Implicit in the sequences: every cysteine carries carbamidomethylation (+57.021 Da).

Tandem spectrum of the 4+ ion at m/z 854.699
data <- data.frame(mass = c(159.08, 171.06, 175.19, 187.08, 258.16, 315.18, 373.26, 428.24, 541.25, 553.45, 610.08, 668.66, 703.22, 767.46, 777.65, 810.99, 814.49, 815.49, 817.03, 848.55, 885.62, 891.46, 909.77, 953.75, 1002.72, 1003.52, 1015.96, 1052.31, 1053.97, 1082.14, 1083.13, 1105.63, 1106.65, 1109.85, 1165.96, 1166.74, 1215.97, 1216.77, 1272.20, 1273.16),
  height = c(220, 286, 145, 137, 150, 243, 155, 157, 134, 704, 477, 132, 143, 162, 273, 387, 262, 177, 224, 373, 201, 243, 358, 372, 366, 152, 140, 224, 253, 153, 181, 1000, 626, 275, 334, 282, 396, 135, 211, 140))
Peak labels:
175.19: y1 +R
315.18: y5^2+
814.49: y7 +GQ
1105.63: y10 +PGH
553.45: y10^2+
610.08: y11^2+ +I
703.22: y13^2+ +AD
767.46: y14^2+ +E
817.03: y15^2+ +V
909.77: y17^2+ +GK
1002.72: y18^2+ +W
1052.31: y19^2+ +V
1109.85: y20^2+ +N[+0.9840]
1165.96: y21^2+ +L
1215.97: y22^2+ +V
810.99: y22^3+
1272.20: y23^2+ +L
848.55: y23^3+
891.46: y24^3+ +Q
1053.97: y28^3+
171.06: b2 +GL
258.16: b3 +S
373.26: b4 +D
541.25: b6-H2O
159.08: W immonium
815.49: y7 isotope
1106.65: y10 isotope
Putative peptide: GLSDGEWQLVLN[+0.9840]VWGKVEADIPGHGQEVLIR (likely, 70%) or GLSDGEWQLVLNVWGKVEADIPGHGQEVLIR isolated at M+1 (unlikely, 10%)

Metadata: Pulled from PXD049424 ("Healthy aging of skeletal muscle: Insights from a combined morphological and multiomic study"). Sampled organism(s): Homo sapiens. Label-free proteomic profiling of healthy human skeletal muscle biopsies from two groups, to describe molecular differences in muscle under physiological conditions. The proteomes of the two groups were compared as part of a combined morphological, transcriptomic and proteomic study. The enzyme used for digestion was trypsin. Acquired on Orbitrap Fusion Lumos with HCD. Fragments were measured at unit resolution, so match them within 0.5 m/z.